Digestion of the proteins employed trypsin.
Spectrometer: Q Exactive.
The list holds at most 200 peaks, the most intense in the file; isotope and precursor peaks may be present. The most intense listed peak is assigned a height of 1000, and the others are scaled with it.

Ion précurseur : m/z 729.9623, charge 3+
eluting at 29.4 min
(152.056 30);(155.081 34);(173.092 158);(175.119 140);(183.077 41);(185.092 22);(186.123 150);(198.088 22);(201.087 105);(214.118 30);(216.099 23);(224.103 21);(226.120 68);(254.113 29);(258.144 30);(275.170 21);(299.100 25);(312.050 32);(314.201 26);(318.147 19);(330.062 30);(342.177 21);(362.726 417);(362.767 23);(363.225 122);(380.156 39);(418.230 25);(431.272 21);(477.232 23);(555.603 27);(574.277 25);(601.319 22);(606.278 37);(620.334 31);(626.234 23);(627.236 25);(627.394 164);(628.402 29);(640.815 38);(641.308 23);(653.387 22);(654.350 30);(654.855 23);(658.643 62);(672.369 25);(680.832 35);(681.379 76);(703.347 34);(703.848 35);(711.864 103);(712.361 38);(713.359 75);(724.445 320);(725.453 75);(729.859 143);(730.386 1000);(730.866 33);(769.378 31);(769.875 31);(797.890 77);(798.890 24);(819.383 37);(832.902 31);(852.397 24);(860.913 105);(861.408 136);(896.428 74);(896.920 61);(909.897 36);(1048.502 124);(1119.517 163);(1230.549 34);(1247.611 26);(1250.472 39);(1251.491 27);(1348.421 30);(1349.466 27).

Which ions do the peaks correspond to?
y1 +R	175.119
y3 +QK	431.272
y5 +PV	627.394
y5 2+	314.201
y6 +P	724.445
y6 2+	362.726
b2 +EA	201.087
y12-H3PO4 2+	654.350
y13-H3PO4 2+	711.864
y14-H3PO4 2+	769.378
y17-H3PO4 2+	909.897
b2-H2O	183.077
b3-H2O	254.113
a2	173.092
y6 2+ isotope	363.225
y5 isotope	628.402
y12-H3PO4 2+ isotope	654.855
y13-H3PO4 2+ isotope	712.361
y6 isotope	725.453
y14-H3PO4 2+ isotope	769.875

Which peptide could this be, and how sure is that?
EAAGS(ph)GDDS(ph)GRDGEPPVQKR
Assignment confidence: high

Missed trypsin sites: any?
2 missed: after R11 and K19.

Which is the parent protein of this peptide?
HIRA interacting protein 3 (HIRIP3, F6UD07, Macaca mulatta), residues 541 to 560 (other genes whose proteins hold it: 1).

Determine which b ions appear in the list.
b2.

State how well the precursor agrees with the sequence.
The deviation from the calculated m/z of 729.9616 is +0.9 ppm.